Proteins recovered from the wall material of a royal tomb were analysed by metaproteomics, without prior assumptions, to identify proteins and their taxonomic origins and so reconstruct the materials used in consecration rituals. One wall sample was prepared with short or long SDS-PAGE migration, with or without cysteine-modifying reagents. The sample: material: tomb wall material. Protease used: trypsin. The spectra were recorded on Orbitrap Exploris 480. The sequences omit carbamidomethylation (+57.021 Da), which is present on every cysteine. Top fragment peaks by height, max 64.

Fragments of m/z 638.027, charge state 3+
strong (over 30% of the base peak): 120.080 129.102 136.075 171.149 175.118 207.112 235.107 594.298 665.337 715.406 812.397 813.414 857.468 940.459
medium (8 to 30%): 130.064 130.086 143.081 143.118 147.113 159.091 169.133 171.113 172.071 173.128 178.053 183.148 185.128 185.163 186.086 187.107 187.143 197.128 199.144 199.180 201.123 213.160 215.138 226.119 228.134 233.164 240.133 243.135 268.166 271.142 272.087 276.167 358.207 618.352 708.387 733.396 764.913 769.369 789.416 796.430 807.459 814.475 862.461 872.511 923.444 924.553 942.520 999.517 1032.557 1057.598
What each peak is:
ion	m/z
y1 +R	175.12
y2 +T	276.17
y6	618.35
y7 +P	715.41
y7^2+	358.21
y8 +V	814.48
y10 +DK	1057.60
y16^2+	857.47
b2 +VV	199.14
y9-H2O	924.55
b3-H2O	268.17
a2	171.15
PGA internal	226.12
Imm-W	159.09
Possible identities:
1. VVSVLNGWDKVPGATITR | 0.90
Mods: none
Monoisotopic mass: 1911.0578 Da
Bonds covered: 7 of 17
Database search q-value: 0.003
Measured neutral mass: 1911.059 Da
Residues the ladder does not order: S3-W8, D9-K10, G13-I16